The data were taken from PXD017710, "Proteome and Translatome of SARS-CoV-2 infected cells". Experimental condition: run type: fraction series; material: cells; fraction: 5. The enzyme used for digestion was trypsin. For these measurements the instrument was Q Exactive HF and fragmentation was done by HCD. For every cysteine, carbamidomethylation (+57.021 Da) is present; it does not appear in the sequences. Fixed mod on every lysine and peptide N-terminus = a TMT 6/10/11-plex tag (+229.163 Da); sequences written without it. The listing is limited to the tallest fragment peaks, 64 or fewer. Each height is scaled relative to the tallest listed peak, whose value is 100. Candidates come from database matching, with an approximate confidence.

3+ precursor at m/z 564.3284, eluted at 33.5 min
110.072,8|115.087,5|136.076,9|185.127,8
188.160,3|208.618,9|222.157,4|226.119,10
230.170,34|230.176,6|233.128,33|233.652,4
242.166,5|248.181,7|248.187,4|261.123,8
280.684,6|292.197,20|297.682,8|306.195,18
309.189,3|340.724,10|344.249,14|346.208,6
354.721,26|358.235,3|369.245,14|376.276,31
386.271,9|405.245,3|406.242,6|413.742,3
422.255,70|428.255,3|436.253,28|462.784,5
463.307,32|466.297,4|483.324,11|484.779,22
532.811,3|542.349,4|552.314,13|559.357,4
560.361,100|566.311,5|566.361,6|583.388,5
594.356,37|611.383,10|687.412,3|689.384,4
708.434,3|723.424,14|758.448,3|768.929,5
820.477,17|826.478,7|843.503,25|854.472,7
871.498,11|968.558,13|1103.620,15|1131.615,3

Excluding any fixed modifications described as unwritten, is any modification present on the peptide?
None to report.

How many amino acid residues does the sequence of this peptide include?
10 residues.

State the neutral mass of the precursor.
Mass (neutral) 1689.963 Da, computed as (m/z − 1.00728) × 3.

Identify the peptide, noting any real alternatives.
RPQPYPYPSK (prob. 99%)

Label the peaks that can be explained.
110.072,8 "?"|115.087,5 "?"|136.076,9 "Y immonium"|185.127,8 "?"
188.160,3 "?"|208.618,9 "?"|222.157,4 "?"|226.119,10 "int(PQ)"
230.170,34 "tag ion"|230.176,6 "?"|233.128,33 "int(PY-CO)"|233.652,4 "b2-NH3(2+)"
242.166,5 "b2(2+)"|248.181,7 "?"|248.187,4 "?"|261.123,8 "int(PY)"
280.684,6 "y3(2+)"|292.197,20 "?"|297.682,8 "b3-NH3(2+)"|306.195,18 "b3(2+)"
309.189,3 "?"|340.724,10 "?"|344.249,14 "?"|346.208,6 "b4-NH3(2+)"
354.721,26 "b4(2+)"|358.235,3 "?"|369.245,14 "?"|376.276,31 "y1"
386.271,9 "b1"|405.245,3 "?"|406.242,6 "?"|413.742,3 "?"
422.255,70 "?"|428.255,3 "?"|436.253,28 "b5(2+)"|462.784,5 "?"
463.307,32 "y2"|466.297,4 "b2-NH3"|483.324,11 "b2"|484.779,22 "b6(2+)"
532.811,3 "?"|542.349,4 "y3-H2O"|552.314,13 "?"|559.357,4 "?"
560.361,100 "y3"|566.311,5 "b7(2+)"|566.361,6 "?"|583.388,5 "a3"
594.356,37 "b3-NH3"|611.383,10 "b3"|687.412,3 "?"|689.384,4 "?"
708.434,3 "b4"|723.424,14 "y4"|758.448,3 "?"|768.929,5 "?"
820.477,17 "y5"|826.478,7 "?"|843.503,25 "a5"|854.472,7 "b5-NH3"
871.498,11 "b5"|968.558,13 "b6"|1103.620,15 "a7"|1131.615,3 "b7"

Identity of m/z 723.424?
For m/z 723.424, the assignment is y4: the last 4 residues (YPSK), charge 1+.

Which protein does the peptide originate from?
Thioredoxin-related transmembrane protein 1 (TMX1, Q9H3N1), residues 213 to 222.